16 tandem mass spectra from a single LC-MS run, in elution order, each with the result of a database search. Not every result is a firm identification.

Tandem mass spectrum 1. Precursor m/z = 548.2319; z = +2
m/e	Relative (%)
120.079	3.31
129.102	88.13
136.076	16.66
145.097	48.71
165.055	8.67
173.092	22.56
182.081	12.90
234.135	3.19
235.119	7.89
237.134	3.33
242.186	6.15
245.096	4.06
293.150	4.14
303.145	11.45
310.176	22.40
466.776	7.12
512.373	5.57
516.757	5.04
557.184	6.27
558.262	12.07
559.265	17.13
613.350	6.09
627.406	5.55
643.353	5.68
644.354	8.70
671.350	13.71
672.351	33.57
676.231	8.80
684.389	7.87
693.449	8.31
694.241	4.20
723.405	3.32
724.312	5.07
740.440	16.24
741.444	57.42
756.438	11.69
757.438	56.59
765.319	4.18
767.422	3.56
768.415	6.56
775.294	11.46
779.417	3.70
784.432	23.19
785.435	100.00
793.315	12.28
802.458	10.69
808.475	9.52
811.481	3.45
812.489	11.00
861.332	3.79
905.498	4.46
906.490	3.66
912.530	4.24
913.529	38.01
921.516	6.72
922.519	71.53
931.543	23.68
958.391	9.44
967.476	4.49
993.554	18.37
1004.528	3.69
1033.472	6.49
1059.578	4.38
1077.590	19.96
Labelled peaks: y2 at 303.145, y7 at 861.332, y8 at 958.391, b2 at 235.119, b6 at 694.241, b7 at 793.315, b6-H2O at 676.231, b7-H2O at 775.294, a7 at 765.319, imm F at 120.079
Peptide call: HPNDDDVHF - 0.90
Calculated monoisotopic mass: 1094.4417 Da | Backbone bonds with an ion: 4 of 8 | Residues the ladder does not order: N3-D6, H8-F9
Likely interfering peptide: TANDRILKY [z=2] - b2 at 173.092, y1 at 182.081, y2 at 310.176, b5 at 558.262, b6 at 671.350, b7 at 784.432, b8 at 912.530, y7 at 921.516

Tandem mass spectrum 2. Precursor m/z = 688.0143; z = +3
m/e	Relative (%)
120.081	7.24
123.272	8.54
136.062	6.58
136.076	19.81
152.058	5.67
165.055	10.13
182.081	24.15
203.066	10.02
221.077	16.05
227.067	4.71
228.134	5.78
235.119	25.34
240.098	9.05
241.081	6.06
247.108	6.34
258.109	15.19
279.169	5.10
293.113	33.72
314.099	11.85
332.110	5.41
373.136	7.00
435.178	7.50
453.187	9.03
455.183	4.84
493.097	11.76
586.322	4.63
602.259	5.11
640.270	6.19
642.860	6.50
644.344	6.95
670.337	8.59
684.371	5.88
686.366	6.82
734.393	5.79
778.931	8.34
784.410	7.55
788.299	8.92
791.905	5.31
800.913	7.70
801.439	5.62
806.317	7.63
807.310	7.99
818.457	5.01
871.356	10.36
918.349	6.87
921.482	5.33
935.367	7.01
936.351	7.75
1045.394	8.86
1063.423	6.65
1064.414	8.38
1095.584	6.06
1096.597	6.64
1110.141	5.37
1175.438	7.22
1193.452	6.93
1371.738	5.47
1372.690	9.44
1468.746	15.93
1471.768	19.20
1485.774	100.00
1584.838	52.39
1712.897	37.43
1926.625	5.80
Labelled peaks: y2 at 221.077, b10++ at 586.322, b11++ at 642.860, b12 at 1371.738, b12++ at 686.366, b13 at 1485.774, b14 at 1584.838, b15 at 1712.897, b16++ at 921.482, y2-H2O at 203.066, y3-H2O at 332.110, b13-NH3 at 1468.746, b13-H2O++ at 734.393, b14-NH3++ at 784.410, int(VQ) at 228.134, int(QE-H2O) at 240.098, int(QE) at 258.109, int(YE) at 293.113, int(QED) at 373.136, imm Y at 136.076
Peptide call: LPGNNRKVYELSNVQEDS - 0.90
Calculated monoisotopic mass: 2061.0127 Da | Backbone bonds with an ion: 7 of 17 | Residues the ladder does not order: L1-E10, D17-S18

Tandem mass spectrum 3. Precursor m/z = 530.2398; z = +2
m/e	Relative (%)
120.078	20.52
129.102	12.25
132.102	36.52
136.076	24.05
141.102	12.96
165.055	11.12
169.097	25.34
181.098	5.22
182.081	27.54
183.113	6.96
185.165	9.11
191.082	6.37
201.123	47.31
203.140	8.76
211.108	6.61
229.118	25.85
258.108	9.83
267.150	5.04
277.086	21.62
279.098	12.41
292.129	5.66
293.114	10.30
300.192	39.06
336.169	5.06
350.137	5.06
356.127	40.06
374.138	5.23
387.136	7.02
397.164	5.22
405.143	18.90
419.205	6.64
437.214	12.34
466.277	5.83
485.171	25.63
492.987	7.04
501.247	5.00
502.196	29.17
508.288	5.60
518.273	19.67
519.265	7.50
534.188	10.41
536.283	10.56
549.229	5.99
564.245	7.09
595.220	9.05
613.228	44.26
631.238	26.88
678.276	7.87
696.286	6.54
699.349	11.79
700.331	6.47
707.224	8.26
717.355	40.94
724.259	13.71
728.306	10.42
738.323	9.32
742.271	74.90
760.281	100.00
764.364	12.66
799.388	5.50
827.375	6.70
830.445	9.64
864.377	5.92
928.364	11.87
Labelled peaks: y1 at 132.102, y2 at 203.140, y3 at 300.192, b3 at 374.138, b5 at 631.238, b6 at 760.281, b8 at 928.364, b3-H2O at 356.127, b4-H2O at 485.171, b5-H2O at 613.228, b6-CH4SO at 696.286, b6-H2O at 742.271, b8-CH4SO at 864.377, int(M[Oxidation]EQ-H2O) at 387.136, int(M[Oxidation]EQ) at 405.143, int(PM[Oxidation]EQ) at 502.196, int(M[Oxidation]EQE) at 534.188
Peptide call: EPM[Oxidation]EQEPAL - 0.99
Calculated monoisotopic mass: 1058.4590 Da | Backbone bonds with an ion: 5 of 8 | Residues the ladder does not order: E1-M3, E4-Q5

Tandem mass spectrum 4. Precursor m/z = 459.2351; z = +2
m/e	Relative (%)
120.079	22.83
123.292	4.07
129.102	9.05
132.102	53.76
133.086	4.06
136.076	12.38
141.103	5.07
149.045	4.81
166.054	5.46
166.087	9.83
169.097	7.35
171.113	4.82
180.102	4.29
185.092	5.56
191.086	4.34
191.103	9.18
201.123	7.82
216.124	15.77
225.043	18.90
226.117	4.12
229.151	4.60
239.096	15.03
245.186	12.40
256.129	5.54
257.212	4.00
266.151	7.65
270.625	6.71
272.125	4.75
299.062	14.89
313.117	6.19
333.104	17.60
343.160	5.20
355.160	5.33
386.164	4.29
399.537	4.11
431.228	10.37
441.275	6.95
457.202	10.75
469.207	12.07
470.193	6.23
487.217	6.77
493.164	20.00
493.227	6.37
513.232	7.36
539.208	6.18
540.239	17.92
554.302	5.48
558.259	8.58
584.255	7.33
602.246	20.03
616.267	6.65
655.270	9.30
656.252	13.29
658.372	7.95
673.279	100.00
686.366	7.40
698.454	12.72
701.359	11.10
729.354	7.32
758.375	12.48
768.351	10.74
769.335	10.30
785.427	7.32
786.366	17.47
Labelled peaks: y1 at 132.102, y2 at 245.186, b2 at 169.097, b3 at 256.129, b4 at 343.160, b5 at 457.202, b7 at 673.279, b8 at 786.366, b6-H2O at 540.239, b7-H2O at 655.270, b7-NH3 at 656.252, b8-H2O at 768.351, b8-NH3 at 769.335, a2 at 141.103, int(PS) at 185.092, int(PSS) at 272.125, int(PSSN) at 386.164, int(PSSNT) at 487.217, int(PSSNTD) at 602.246
Peptide call: APSSNTDLL - 0.90; PASAGSSDLI - 0.10
Another sequence also explains some of the peaks.
Calculated monoisotopic mass: 916.4502 Da | Backbone bonds with an ion: 6 of 8 | Residues the ladder does not order: A1-P2, T6-D7

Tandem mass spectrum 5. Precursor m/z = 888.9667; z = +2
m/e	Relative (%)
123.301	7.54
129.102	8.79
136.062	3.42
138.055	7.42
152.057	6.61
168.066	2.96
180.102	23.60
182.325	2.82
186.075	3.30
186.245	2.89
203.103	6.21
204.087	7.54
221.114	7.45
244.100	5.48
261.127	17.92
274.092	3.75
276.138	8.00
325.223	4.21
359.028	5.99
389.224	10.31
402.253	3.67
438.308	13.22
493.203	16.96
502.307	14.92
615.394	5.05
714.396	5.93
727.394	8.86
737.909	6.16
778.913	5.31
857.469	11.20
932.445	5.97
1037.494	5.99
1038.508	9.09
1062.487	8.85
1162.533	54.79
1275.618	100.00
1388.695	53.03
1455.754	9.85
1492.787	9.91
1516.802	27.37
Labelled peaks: y2 at 221.114, y8 at 932.445, y10 at 1162.533, y11 at 1275.618, y12 at 1388.695, y13 at 1516.802, b2 at 261.127, b3 at 389.224, b4 at 502.307, b5 at 615.394, b12 at 1455.754, b13++ at 778.913, y2-H2O at 203.103, b3-CH4SO at 325.223, b4-CH4SO at 438.308, int(M[Oxidation]K) at 276.138
Peptide call: LM[Oxidation]KILTERGYSFTTT - 0.99
Calculated monoisotopic mass: 1775.9128 Da | Backbone bonds with an ion: 7 of 14 | Residues the ladder does not order: L1-M2, T6-E7, R8-F12

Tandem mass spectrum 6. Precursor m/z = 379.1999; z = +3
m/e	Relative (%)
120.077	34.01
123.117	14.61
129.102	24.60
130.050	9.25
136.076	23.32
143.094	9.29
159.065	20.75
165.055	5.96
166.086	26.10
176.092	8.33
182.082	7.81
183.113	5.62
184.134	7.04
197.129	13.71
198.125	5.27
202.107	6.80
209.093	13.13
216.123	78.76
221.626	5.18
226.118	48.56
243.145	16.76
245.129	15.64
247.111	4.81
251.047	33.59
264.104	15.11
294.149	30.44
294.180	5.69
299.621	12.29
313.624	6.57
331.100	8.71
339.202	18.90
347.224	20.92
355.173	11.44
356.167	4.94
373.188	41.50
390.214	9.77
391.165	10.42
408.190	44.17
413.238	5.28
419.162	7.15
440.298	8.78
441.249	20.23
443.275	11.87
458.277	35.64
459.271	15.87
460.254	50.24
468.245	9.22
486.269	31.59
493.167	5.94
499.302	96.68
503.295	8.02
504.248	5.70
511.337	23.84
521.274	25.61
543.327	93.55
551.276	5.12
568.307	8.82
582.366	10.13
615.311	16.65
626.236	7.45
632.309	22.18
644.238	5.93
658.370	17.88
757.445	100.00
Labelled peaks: y2 at 294.149, y3 at 408.190, y4 at 521.274, b2 at 245.129, b3 at 373.188, b4 at 486.269, b5 at 615.311, y3-NH3 at 391.165, y4-NH3 at 504.248, y5-H2O at 632.309, b3-H2O at 355.173, b3-NH3 at 356.167, a4 at 458.277
Peptide call: FPQIEINKM[Oxidation] - 0.99
Calculated monoisotopic mass: 1134.5743 Da | Backbone bonds with an ion: 6 of 8 | Residues the ladder does not order: F1-P2, K8-M9

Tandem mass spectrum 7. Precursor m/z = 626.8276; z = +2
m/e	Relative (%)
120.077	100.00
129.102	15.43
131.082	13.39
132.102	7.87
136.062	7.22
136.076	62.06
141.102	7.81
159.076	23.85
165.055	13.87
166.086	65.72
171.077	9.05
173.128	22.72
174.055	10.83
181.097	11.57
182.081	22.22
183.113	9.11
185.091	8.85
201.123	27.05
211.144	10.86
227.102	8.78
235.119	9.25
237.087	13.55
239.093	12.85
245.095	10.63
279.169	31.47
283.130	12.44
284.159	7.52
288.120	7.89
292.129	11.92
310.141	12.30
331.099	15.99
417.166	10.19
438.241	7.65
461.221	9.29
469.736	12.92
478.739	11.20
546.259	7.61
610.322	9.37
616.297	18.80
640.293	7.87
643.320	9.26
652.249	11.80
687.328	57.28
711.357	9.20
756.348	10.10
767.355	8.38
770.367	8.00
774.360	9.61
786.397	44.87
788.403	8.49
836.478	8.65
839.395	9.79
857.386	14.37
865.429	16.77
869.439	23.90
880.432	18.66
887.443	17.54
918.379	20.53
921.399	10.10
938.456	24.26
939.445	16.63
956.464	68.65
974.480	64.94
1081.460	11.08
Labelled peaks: y1 at 166.086, y2 at 279.169, y8 at 836.478, b2 at 159.076, b3 at 288.120, b4 at 417.166, b6 at 616.297, b7 at 687.328, b8 at 786.397, b9 at 887.443, b10 at 974.480, b9-H2O at 869.439, b10-H2O at 956.464, b10-H2O++ at 478.739, a2 at 131.082
Peptide call: SAEEKAAVTSLF - 0.99
Calculated monoisotopic mass: 1251.6347 Da | Backbone bonds with an ion: 9 of 11 | Residues the ladder does not order: S1-A2, K5-A6

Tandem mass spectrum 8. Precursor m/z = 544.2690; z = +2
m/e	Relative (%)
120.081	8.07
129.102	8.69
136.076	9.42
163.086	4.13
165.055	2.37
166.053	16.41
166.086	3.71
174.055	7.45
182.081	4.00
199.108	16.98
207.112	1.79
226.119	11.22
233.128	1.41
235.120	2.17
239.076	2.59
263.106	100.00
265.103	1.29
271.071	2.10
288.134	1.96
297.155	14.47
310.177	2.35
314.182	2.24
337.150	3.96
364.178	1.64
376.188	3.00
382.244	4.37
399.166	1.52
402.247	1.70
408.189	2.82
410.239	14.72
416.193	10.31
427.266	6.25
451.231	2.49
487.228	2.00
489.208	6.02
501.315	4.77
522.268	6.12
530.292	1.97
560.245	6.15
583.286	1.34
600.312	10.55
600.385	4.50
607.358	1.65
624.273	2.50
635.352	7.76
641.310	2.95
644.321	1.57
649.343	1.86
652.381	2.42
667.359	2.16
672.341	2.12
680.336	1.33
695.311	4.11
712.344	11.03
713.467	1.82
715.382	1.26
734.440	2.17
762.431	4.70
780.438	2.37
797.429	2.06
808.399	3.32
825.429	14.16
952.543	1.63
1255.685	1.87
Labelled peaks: y1 at 166.086, b7 at 695.311, b8 at 808.399, b2-NH3 at 166.053, b3-NH3 at 263.106, b4-NH3 at 376.188, int(APIQ) at 410.239, int(IQAC) at 416.193, imm F at 120.081
Peptide call: [Gln->pyro-Glu]-QAPIQACLNF - 0.45

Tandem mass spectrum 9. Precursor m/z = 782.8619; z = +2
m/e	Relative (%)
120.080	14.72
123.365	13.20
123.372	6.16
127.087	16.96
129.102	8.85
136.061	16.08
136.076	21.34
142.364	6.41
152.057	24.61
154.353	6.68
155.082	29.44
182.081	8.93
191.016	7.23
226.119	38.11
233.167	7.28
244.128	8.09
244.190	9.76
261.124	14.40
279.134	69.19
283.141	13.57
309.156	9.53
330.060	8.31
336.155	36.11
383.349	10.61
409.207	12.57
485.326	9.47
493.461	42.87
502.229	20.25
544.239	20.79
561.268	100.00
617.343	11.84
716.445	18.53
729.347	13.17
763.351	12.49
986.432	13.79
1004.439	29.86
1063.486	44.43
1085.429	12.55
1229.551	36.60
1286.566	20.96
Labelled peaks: y1 at 182.081, y2 at 279.134, y3 at 336.155, y5 at 561.268, y10 at 1063.486, b2 at 155.082, b5 at 502.229, b10 at 1004.439, b12 at 1229.551, b13 at 1286.566, y2-H2O at 261.124, y5-NH3 at 544.239, b10-H2O at 986.432, a2 at 127.087, int(PQ) at 226.119, int(PQG) at 283.141, imm Y at 136.076
Peptide call: GPSPYPQGGYPQGPY - 0.90
Calculated monoisotopic mass: 1563.6994 Da | Backbone bonds with an ion: 6 of 14 | Residues the ladder does not order: G1-P2, S3-Y5, P6-Y10, P11-Q12

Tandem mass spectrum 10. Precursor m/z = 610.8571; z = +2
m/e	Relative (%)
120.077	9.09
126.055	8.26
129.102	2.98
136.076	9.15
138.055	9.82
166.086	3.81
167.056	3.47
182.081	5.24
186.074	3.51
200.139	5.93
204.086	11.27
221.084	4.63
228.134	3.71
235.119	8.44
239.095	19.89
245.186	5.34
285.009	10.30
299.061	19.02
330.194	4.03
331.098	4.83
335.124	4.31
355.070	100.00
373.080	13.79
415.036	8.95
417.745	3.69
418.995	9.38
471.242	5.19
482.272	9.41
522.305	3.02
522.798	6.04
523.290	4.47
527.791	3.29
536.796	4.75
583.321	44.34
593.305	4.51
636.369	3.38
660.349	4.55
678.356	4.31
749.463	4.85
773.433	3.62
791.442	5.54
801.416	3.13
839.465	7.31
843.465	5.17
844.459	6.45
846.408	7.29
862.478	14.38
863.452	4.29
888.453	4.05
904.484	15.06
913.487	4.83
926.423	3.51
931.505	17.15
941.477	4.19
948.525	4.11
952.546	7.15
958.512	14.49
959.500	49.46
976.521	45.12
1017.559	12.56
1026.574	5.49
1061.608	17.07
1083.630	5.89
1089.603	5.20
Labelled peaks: y2 at 245.186, b2 at 235.119, b6 at 678.356, b7 at 791.442, b8 at 862.478, b9 at 976.521, b10 at 1089.603, b3-H2O at 330.194, b6-H2O at 660.349, b7-H2O at 773.433, b8-H2O at 844.459, b9-H2O at 958.512, b9-NH3 at 959.500, b10-NH3++ at 536.796, a9 at 948.525, a10 at 1061.608
Peptide call: HPLKSDIANIL - 0.99
Calculated monoisotopic mass: 1219.6925 Da | Backbone bonds with an ion: 6 of 10 | Residues the ladder does not order: H1-P2, L3-D6

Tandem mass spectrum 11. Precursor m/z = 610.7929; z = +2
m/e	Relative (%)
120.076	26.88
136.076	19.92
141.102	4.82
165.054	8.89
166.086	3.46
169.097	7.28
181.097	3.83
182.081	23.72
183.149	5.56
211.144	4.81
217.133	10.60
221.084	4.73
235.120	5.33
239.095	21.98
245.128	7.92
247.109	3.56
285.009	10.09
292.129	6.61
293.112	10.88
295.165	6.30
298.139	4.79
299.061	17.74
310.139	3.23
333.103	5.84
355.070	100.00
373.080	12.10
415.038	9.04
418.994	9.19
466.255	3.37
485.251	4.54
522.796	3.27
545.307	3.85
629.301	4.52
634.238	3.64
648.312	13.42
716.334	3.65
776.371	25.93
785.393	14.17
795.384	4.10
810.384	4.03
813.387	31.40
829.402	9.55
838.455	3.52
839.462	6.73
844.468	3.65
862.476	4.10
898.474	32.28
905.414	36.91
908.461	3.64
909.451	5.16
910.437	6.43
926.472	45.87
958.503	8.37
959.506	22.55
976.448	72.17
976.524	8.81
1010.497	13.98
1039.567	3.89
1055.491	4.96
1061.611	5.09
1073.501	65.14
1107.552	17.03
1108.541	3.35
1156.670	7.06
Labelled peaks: y1 at 166.086, y3 at 485.251, y4 at 648.312, y5 at 776.371, y6 at 905.414, y7 at 976.448, y8 at 1073.501, b2 at 245.128, b8 at 1055.491, a2 at 217.133, int(PAE) at 298.139, imm Y at 136.076
Peptide call: FPAEQYYRF - 0.99
Calculated monoisotopic mass: 1219.5662 Da | Backbone bonds with an ion: 7 of 8 | Residues the ladder does not order: Y7-R8

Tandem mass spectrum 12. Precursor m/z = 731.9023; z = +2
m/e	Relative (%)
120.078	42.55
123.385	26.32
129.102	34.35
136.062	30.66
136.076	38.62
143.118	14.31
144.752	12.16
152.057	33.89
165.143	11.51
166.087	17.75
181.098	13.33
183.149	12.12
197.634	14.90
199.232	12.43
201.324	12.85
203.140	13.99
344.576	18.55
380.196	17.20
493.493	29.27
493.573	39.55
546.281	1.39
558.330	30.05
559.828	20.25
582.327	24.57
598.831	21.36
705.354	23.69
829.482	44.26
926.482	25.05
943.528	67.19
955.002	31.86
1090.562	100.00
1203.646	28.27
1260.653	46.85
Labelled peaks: y2 at 203.140, b5 at 558.330, b8 at 829.482, b9 at 943.528, b10 at 1090.562, b11 at 1203.646
Peptide call: KTNTIGTLNM[Oxidation]LGLA - 0.90
Calculated monoisotopic mass: 1461.7861 Da | Backbone bonds with an ion: 6 of 13 | Residues the ladder does not order: K1-I5, G6-L8, L13-A14

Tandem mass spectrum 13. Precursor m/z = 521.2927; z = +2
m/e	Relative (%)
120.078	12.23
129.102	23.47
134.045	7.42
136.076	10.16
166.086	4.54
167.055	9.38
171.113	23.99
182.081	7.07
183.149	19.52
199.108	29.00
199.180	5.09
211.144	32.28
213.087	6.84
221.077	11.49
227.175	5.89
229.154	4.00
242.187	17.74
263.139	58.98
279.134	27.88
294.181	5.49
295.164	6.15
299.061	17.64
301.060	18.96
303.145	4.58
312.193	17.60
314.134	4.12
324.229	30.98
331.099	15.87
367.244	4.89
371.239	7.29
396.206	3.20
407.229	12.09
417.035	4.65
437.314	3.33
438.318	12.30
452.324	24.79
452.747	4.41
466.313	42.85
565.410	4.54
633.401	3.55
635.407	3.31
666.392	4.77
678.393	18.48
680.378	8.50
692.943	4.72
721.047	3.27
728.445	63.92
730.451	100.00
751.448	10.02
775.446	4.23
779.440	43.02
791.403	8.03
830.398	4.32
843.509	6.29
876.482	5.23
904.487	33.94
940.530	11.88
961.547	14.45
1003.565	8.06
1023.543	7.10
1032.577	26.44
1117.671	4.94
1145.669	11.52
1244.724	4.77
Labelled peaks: y1 at 166.086, y2 at 263.139, y6 at 728.445, y8 at 940.530, b2 at 199.108, b3 at 314.134, b6 at 680.378, b7 at 779.440, a2 at 171.113, a7 at 751.448, int(PRI) at 367.244, int(PRIV) at 466.313, int(PDPRIV) at 678.393
Peptide call: TPDPRIVPF - 0.99
Calculated monoisotopic mass: 1040.5655 Da | Backbone bonds with an ion: 6 of 8 | Residues the ladder does not order: P4-I6
Likely interfering peptide: TPLPLIKPY [z=2] - y1 at 182.081, y2 at 279.134, b3 at 312.193, y3 at 407.229, y5 at 633.401, y6 at 730.451

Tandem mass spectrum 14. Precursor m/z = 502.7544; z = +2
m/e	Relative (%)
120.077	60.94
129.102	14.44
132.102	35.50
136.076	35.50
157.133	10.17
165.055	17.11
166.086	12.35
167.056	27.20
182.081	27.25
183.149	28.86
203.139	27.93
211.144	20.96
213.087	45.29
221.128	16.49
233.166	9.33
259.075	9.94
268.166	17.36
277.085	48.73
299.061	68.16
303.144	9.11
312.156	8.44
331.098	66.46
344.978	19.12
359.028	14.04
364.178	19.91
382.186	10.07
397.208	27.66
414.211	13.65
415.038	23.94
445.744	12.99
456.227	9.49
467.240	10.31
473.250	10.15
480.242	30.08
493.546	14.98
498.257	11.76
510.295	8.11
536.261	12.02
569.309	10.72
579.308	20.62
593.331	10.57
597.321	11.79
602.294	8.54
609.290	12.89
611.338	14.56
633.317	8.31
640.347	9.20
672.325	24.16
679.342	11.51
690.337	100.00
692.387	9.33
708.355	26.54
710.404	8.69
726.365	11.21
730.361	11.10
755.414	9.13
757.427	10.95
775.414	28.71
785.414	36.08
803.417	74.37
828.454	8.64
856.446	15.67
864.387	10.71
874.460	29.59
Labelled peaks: b2 at 211.144, b3 at 268.166, b5 at 510.295, b6 at 611.338, b7 at 710.404, y2-H2O at 277.085, y7-CH4SO at 730.361, b6-H2O at 593.331, b7-H2O at 692.387, a2 at 183.149
Peptide call: LPGLETVEM[Oxidation] - 0.90
Calculated monoisotopic mass: 1003.4896 Da | Backbone bonds with an ion: 5 of 8 | Residues the ladder does not order: L1-P2, L4-E5, E8-M9
Likely interfering peptide: HPFPGPGLAI [z=2] - y1 at 132.102, y2 at 203.139, b3 at 382.186, b5 at 536.261, b6 at 633.317, b7 at 690.337, b8 at 803.417, b9 at 874.460

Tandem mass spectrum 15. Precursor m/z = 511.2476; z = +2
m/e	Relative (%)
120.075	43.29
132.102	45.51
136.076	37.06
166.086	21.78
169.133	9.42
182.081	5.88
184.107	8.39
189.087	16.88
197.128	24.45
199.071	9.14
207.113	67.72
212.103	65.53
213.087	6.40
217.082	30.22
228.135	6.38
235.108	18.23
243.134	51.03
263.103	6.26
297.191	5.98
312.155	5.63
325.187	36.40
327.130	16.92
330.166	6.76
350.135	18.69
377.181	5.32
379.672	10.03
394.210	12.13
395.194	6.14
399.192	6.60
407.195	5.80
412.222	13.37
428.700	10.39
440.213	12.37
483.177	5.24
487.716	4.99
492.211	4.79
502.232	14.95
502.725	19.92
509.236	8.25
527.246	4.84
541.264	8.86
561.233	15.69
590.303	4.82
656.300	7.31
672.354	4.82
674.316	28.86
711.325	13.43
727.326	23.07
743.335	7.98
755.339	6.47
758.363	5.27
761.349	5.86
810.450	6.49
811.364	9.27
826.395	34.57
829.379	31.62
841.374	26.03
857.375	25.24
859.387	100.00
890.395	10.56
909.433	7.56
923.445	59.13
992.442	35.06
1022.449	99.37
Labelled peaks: y1 at 132.102, y6 at 672.354, b2 at 235.108, b3 at 350.135, b5 at 561.233, b6 at 674.316, b7 at 761.349, b8 at 890.395, y2-H2O at 243.134, y3-H2O at 330.166, b6-H2O at 656.300, b7-H2O at 743.335, a2 at 207.113, int(PNL) at 325.187, int(DPN) at 327.130, int(PNLS) at 412.222, int(DPNL) at 440.213, int(PNLSE) at 541.264
Peptide call: SFDPNLSEL - 0.99
Calculated monoisotopic mass: 1020.4764 Da | Backbone bonds with an ion: 6 of 8 | Residues the ladder does not order: S1-F2, P4-N5

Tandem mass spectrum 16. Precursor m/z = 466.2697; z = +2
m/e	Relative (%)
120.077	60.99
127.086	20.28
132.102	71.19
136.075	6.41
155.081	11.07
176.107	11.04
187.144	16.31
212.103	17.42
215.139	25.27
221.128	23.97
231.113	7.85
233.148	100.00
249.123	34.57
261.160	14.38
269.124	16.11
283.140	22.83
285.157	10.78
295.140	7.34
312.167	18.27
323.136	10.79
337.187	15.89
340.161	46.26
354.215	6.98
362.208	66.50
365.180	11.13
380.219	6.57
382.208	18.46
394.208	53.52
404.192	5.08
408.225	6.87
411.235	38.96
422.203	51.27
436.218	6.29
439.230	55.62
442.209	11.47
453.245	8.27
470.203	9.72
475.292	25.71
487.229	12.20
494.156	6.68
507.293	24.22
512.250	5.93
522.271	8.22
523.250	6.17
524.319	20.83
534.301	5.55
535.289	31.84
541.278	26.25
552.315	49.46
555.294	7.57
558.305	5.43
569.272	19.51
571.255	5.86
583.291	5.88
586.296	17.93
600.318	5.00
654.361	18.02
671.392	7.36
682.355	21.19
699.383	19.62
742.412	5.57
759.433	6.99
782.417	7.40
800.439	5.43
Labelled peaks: y1 at 132.102, y2 at 233.148, y3 at 380.219, b2 at 155.081, b3 at 269.124, b4 at 340.161, b5 at 439.230, b6 at 552.315, b7 at 699.383, y2-H2O at 215.139, y3-H2O at 362.208, y4-H2O at 475.292, y7-H2O at 759.433, b4-NH3 at 323.136, b5-NH3 at 422.203, b6-H2O at 534.301, b6-NH3 at 535.289, b7-NH3 at 682.355, b8-H2O at 782.417, a2 at 127.086, a4 at 312.167, a5 at 411.235, a6 at 524.319, a7 at 671.392, int(PN) at 212.103, int(FT-CO) at 221.128, int(FT-H2O) at 231.113, int(FT) at 249.123, int(IF) at 261.160, int(PNA) at 283.140, int(NAV) at 285.157, int(PNAV) at 382.208
Peptide call: GPNAVIFTL - 0.99
Calculated monoisotopic mass: 930.5175 Da | Backbone bonds with an ion: 7 of 8 | Residues the ladder does not order: G1-P2

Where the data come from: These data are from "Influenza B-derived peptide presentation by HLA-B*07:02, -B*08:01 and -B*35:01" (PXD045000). Species: Homo sapiens. The study identifies influenza B virus peptides presented by HLA-B*07:02, -B*08:01 and -B*35:01, using C1R B-lymphoblastoid cells transfected with each allele, infected with influenza B or left uninfected, and profiling HLA class I immunopeptidomes. This deposit holds the uninfected C1R.B*07:02 and C1R.B*35:01 samples, each split into 9 peptide fraction pools. Sample conditions: strain: C1R.B*35:01; material: B-lymphoblastoid cells; genotype: transfected with HLA-B*35:01; treatment: uninfected; extract: HLA class I peptides immunopurified with W6/32 antibody; fraction: pool 4. Take into account that no protease digestion was applied to these peptides. Spectrometer: Q Exactive.